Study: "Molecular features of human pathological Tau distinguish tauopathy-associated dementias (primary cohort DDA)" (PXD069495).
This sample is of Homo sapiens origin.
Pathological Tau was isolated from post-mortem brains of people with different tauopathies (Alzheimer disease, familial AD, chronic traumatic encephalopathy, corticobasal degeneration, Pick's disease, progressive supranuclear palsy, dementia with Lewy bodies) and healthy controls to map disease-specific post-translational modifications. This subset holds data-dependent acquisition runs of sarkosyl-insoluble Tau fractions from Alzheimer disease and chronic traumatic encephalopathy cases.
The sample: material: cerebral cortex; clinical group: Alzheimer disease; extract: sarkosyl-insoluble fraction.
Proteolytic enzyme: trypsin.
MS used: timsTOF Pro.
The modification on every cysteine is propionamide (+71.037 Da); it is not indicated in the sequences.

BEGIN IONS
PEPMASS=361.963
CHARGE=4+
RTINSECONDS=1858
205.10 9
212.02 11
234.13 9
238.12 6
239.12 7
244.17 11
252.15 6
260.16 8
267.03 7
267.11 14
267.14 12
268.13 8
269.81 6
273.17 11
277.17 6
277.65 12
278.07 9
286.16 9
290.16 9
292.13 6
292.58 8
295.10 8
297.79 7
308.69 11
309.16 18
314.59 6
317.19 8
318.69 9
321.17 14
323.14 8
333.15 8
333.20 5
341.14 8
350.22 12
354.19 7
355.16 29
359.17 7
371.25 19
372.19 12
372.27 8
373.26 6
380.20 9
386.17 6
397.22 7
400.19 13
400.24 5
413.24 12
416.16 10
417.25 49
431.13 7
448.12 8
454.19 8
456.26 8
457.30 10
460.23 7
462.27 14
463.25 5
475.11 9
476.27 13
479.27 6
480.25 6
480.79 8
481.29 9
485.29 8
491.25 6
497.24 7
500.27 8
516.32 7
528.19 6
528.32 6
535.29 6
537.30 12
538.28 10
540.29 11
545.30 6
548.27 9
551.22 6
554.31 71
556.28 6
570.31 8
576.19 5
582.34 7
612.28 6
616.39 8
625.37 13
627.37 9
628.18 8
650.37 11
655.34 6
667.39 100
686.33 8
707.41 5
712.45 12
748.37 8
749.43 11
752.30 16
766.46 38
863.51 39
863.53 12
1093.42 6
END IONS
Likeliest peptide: LKQDPPVIHELR 99%
Chemical formula: C65H109N19O18
Monoisotopic mass: 1443.8198 Da
Intensity explained: 34%
Bond coverage: 6 of 11
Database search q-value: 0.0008
Taxon: Homo sapiens
Precursor neutral mass: 1443.823 Da
Order not shown by the fragments: L1-D4, E10-R12
Assignments:
* 417.25 = y3+
* 554.31 = y4+
* 277.65 = y4++
* 667.39 = y5+
* 766.46 = y6+
* 863.51 = y7+
* 480.79 = y8++
* 650.37 = y5-NH3+
* 749.43 = y6-NH3+
* 234.13 = b4-H2O++
* 570.31 = b10-H2O++
* 341.14 = int QDP
* 350.22 = int VIH
* 481.29 = y8++ M+1